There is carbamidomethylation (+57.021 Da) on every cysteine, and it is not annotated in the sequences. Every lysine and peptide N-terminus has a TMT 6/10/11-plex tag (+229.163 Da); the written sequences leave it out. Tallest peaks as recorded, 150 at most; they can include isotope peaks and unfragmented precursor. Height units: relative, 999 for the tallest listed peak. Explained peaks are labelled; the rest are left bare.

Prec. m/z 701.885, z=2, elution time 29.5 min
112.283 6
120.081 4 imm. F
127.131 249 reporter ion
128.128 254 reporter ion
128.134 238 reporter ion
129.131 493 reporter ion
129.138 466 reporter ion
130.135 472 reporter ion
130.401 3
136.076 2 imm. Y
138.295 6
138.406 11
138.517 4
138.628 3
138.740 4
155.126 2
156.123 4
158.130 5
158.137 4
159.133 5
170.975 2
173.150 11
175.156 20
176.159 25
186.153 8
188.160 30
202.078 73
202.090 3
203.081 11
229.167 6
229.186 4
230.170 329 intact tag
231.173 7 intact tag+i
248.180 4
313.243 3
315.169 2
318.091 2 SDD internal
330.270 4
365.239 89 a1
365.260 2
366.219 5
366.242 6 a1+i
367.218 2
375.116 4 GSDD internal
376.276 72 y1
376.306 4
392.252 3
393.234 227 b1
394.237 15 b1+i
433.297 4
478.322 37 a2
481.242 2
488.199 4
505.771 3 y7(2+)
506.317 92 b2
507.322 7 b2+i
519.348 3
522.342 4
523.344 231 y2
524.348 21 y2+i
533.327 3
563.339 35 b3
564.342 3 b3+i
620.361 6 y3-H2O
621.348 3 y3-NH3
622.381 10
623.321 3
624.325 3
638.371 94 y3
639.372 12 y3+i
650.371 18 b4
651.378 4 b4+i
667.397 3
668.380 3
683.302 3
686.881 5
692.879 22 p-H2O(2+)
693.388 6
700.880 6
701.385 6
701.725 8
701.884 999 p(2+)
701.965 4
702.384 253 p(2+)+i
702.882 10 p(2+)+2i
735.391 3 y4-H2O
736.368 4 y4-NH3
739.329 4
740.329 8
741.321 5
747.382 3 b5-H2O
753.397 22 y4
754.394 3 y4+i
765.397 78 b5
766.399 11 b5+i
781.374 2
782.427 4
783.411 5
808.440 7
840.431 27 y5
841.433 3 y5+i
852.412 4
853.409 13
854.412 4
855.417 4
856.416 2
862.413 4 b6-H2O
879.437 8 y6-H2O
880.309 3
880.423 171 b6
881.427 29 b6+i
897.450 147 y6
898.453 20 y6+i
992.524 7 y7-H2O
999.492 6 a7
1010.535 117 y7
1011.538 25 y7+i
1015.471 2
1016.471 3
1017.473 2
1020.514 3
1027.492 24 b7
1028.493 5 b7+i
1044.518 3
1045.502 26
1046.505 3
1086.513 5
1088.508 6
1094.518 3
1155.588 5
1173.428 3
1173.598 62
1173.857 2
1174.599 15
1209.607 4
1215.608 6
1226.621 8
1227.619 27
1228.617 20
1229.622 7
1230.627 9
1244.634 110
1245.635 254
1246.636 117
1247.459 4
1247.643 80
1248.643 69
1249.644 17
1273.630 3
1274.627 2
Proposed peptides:
1. YIGSDDFK - secure, 99%

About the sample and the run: Sample source (organism): Chryseobacterium sp. P567. Digestion of the proteins employed trypsin. MS/MS on Orbitrap Exploris 480, fragmentation by HCD.